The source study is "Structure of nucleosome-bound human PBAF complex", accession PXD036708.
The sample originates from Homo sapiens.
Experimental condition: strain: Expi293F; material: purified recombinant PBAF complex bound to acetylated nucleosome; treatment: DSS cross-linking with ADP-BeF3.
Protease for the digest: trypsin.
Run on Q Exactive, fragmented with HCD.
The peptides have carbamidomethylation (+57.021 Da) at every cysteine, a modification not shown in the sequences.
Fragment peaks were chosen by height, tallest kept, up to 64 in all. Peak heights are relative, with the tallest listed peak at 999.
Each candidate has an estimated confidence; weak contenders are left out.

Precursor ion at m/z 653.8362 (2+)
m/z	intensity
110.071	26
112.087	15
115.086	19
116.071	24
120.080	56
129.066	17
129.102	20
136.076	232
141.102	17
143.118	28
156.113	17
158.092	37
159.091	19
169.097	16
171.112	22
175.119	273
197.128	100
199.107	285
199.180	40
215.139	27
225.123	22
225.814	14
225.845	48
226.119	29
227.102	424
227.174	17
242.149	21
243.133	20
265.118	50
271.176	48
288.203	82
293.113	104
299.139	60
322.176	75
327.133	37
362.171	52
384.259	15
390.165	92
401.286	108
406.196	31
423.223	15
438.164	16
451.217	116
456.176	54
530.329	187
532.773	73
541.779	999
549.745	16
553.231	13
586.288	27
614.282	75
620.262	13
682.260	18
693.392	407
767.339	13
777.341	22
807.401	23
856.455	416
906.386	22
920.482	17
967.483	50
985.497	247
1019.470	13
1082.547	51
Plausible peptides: {"[Glu->pyro-Glu]-ELPEYYELIR": "75%"}
Ion assignments: {"112.087": "immonium R-NH3", "136.076": "immonium Y", "158.092": "y1-NH3", "175.119": "y1", "197.128": "a2", "199.107": "int PE-CO", "199.180": "int LI-CO", "215.139": "int EL-CO", "225.123": "b2", "227.102": "int PE", "227.174": "int LI", "243.133": "int EL", "265.118": "int EY-CO", "271.176": "y2-NH3", "288.203": "y2", "293.113": "int EY", "299.139": "int YY-CO", "322.176": "b3", "327.133": "int YY", "384.259": "y3-NH3", "390.165": "int PEY", "401.286": "y3", "406.196": "int YEL", "423.223": "a4", "438.164": "int EYY-H2O", "451.217": "b4", "456.176": "int EYY", "530.329": "y4", "532.773": "y8-H2O^2+", "541.779": "y8^2+", "553.231": "int PEYY", "586.288": "a5", "614.282": "b5", "693.392": "y5", "777.341": "b6", "856.455": "y6", "906.386": "b7", "967.483": "y7-H2O", "985.497": "y7", "1019.470": "b8", "1082.547": "y8"}